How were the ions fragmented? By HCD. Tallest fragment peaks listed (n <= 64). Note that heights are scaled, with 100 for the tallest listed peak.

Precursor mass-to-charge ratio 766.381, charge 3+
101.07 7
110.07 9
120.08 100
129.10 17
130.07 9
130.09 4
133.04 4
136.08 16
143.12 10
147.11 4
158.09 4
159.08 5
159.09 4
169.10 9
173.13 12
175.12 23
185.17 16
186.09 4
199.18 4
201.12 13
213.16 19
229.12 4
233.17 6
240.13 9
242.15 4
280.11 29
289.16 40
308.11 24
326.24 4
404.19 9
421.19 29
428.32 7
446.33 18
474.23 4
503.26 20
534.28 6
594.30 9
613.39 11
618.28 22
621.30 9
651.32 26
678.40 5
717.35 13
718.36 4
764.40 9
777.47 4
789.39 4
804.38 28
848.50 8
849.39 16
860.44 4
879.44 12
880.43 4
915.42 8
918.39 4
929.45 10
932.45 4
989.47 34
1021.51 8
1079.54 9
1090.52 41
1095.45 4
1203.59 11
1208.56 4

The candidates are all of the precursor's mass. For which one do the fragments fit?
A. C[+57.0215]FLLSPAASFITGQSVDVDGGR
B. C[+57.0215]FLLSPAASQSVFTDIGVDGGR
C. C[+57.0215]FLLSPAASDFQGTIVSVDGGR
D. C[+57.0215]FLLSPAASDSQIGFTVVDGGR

Option A: C[+57.0215]FLLSPAASFITGQSVDVDGGR.

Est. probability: 99%
Interpreted peaks: Q immonium at 101.07; F immonium at 120.08; a_1 at 133.04; y_1-NH3 at 158.09; int. AS at 159.08; int. PA at 169.10; int. LS-CO at 173.13; y_1 at 175.12; int. GQ at 186.09; int. LS at 201.12; int. PAA at 240.13; a_2 at 280.11; y_3 at 289.16; b_2 at 308.11; y_4 at 404.19; b_3 at 421.19; int. PAASF at 474.23; y_5 at 503.26; b_4 at 534.28; y_6 at 618.28; b_5 at 621.30; y_7 at 717.35; b_6 at 718.36; b_7 at 789.39; y_8 at 804.38; b_8 at 860.44; y_9-NH3 at 915.42; b_9-H2O at 929.45; y_9 at 932.45; y_10 at 989.47; y_11 at 1090.52; y_12 at 1203.59